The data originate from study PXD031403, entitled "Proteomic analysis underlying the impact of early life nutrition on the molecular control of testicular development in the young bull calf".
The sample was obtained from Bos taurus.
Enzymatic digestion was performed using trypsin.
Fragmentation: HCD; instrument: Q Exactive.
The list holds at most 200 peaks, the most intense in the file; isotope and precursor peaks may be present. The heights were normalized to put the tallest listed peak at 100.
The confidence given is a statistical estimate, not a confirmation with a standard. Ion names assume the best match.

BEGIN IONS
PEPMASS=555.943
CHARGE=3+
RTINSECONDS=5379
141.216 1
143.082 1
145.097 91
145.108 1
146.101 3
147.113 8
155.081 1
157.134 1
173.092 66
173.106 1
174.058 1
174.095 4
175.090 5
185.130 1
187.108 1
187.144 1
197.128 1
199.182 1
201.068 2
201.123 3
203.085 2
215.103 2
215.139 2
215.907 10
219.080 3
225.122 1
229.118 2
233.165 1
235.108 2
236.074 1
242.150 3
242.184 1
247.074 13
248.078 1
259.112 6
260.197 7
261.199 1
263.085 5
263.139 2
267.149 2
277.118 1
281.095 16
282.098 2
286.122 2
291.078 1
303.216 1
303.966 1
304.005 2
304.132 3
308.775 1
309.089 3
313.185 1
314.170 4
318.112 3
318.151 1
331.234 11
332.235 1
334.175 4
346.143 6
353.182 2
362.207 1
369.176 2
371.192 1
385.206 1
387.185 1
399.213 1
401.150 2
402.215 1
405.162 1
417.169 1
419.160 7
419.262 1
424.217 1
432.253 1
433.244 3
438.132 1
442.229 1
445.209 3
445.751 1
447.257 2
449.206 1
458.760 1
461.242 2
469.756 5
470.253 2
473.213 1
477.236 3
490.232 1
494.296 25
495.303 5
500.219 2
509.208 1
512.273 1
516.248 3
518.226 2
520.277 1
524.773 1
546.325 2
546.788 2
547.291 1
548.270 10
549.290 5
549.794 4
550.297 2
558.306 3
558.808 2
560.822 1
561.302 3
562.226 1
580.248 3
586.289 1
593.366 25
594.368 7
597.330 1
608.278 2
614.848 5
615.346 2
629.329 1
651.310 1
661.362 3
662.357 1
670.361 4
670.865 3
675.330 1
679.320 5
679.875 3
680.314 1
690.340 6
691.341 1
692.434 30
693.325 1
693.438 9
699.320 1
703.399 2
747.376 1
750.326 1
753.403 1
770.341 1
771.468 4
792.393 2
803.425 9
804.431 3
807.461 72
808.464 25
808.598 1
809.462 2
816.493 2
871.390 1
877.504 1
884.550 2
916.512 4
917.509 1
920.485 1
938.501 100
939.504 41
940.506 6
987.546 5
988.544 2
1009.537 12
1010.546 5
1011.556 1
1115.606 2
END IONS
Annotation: nothing assigned
Peptide call: none found
Precursor neutral mass: 1664.807 Da